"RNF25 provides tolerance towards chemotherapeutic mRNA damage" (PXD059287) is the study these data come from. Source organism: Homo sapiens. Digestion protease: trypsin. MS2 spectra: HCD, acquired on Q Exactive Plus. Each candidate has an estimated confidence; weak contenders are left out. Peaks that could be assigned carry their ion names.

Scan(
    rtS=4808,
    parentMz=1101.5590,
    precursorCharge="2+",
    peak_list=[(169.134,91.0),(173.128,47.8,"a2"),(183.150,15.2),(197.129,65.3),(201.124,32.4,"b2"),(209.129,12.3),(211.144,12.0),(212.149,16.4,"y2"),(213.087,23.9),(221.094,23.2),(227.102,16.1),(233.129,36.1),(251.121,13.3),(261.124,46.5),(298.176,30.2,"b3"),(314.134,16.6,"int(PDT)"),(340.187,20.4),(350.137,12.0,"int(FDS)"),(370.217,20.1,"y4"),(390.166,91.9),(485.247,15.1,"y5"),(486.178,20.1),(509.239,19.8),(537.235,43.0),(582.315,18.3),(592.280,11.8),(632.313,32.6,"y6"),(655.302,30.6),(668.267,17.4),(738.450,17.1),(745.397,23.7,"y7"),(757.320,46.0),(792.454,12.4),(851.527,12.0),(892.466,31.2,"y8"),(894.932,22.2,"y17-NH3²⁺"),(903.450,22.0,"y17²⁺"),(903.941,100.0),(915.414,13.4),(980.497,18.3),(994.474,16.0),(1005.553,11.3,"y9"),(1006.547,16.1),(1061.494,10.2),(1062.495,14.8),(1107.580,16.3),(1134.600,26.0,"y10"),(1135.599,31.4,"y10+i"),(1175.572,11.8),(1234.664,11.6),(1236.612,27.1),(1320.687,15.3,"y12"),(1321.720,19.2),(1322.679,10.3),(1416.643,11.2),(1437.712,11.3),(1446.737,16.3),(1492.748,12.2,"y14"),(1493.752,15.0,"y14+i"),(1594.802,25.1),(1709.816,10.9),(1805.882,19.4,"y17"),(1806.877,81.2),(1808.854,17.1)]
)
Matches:
  TVPVPDTGDSVELFIFDSAGK(+8.01), 0.99
Elemental formula: C93[13C]6H152N20[15N]2O34
Calculated monoisotopic mass: 2201.0983 Da
Matched intensity: 28%
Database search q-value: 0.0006
Taxon: Homo sapiens
Neutral mass: 2201.103 Da
Order not fixed by the main ion series: T1-V2, P5-T7, G8-D9, S10-V11, S18-A19, G20-K21